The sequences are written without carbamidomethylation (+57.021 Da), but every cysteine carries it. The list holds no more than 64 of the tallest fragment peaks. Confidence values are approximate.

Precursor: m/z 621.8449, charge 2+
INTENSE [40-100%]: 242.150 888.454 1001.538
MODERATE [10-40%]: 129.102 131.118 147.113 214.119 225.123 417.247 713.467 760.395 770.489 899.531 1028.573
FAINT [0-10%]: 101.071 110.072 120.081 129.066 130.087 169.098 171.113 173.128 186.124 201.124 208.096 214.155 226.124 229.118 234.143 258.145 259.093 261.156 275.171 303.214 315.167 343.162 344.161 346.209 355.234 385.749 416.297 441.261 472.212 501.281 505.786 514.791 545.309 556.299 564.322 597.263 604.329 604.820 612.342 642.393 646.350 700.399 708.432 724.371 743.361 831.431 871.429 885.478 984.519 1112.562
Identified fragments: y1 +K (147.113); y2 +Q (275.171); y3 +A (346.209); y4 +A (417.247); y5 +Q (545.309); y6 +T (646.350); y7 +N (760.395); y8 +A (831.431); y9 +G (888.454); y10 +I (1001.538); b2 +LQ (242.150); b3 +I (355.234); y1-H2O (129.102); y1-NH3 (130.087); y2-NH3 (258.145); y6-NH3++ (315.167); y7-NH3 (743.361); y9-NH3 (871.429); y10-NH3 (984.519); y11-NH3 (1112.562); y11-H2O++ (556.299); b2-NH3 (225.123); a2 (214.155); internal GA (129.066); internal IG (171.113); Imm-Q (101.071)
Top hit: LQIGANTQAAQK
Confidence in the match: firm, 99%
Chemical formula: C52H91N17O18; Monoisotopic mass: 1241.6728 Da; Error: +2.0 ppm; Backbone bonds with an ion: 10 of 11; Source protein: Liver carboxylesterase 1 (CES1, P23141); Taxon: Homo sapiens; Neutral mass: 1241.675 Da; Stretches of unproven order: L1-Q2

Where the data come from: Sample: Homo sapiens. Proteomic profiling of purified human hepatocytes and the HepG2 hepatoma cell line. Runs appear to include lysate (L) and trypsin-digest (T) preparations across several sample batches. Recorded for this sample: method: Q Exactive, LC-MS/MS. Fragmentation | HCD.